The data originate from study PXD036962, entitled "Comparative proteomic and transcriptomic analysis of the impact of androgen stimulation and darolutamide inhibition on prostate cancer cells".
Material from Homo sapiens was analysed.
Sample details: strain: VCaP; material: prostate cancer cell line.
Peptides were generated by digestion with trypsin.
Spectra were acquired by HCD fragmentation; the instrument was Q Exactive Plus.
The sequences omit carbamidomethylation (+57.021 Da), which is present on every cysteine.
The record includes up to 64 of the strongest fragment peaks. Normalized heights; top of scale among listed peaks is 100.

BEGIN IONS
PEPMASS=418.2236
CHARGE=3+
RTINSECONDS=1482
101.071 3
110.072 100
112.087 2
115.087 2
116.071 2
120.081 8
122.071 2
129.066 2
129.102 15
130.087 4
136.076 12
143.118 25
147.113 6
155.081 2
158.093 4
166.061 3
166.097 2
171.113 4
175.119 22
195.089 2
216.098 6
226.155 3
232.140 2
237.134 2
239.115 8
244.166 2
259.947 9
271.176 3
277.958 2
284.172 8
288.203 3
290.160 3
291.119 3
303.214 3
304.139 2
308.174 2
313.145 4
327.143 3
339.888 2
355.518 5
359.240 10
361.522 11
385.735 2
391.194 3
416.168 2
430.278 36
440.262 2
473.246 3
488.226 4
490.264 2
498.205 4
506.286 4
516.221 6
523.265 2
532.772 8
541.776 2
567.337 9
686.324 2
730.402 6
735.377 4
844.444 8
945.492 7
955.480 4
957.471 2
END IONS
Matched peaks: 175.119 y(1)+ +R, 288.203 y(2)+ +L, 359.240 y(3)+ +A, 430.278 y(4)+ +A, 567.337 y(5)+ +H, 284.172 y(5)++, 730.402 y(6)+ +Y, 844.444 y(7)+ +N, 945.492 y(8)+ +T, 473.246 y(8)++, 541.776 y(9)++ +H, 361.522 y(9)+++, 171.113 b(2)+ +AV, 308.174 b(3)+ +H, 523.265 b(5)+ +TN, 686.324 b(6)+ +Y, 158.093 y(1)-NH3+, 271.176 y(2)-NH3+, 532.772 y(9)-H2O++, 290.160 b(3)-H2O+, 143.118 a(2)+, 216.098 internal-TN, 237.134 internal-VH, 239.115 internal-HT, 516.221 internal-HTNY, 110.072 imm(H), 112.087 imm(R-NH3), 136.076 imm(Y)
Best match: AVHTNYHAALR
Probability correct: 0.99
Alternative assignments: none close
Mods: none
Precursor error: +1.4 ppm
Matched intensity: 71%
Backbone bonds with an ion: 9 of 10
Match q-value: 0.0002
Protein: 4'-phosphopantetheine phosphatase (PANK4, Q9NVE7)
Position in protein: 729-739
Organism: Homo sapiens
Order taken from the database: A1-V2